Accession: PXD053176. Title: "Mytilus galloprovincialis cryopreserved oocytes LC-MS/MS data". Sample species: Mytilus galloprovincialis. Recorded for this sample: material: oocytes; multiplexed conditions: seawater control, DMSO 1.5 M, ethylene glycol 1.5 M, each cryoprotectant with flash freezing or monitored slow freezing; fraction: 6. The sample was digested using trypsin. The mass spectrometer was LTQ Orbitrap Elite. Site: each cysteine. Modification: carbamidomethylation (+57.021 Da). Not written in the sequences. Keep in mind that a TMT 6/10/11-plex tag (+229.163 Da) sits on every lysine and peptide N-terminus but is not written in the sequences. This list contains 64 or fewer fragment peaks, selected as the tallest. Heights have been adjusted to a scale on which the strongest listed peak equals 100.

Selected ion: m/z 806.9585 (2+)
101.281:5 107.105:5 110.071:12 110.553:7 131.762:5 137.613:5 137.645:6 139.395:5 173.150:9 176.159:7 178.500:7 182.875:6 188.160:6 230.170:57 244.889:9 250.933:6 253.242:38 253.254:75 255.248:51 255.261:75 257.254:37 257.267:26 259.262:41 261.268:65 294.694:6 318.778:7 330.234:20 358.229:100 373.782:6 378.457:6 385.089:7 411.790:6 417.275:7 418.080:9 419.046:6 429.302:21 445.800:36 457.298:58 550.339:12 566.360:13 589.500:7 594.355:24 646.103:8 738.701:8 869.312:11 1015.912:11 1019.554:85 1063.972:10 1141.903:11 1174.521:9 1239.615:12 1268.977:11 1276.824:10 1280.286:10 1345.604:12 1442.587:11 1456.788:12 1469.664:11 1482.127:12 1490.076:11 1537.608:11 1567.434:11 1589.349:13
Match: QVHPDTGVSSK, probability 0.90
Modified residues: only the fixed ones
Monoisotopic mass: 1611.8986 Da
From protein: Histone H2B (H2B, Q6WV85)
Position in protein: 46-56
Taxon: Mytilus galloprovincialis
Order taken from the database: P4-V8, S9-K11
Annotated peaks:
110.071: imm(H)
230.170: tag ion
330.234: a1+
358.229: b1+
429.302: a2+
457.298: b2+
550.339: y3+
566.360: a3+
594.355: b3+
1019.554: y8+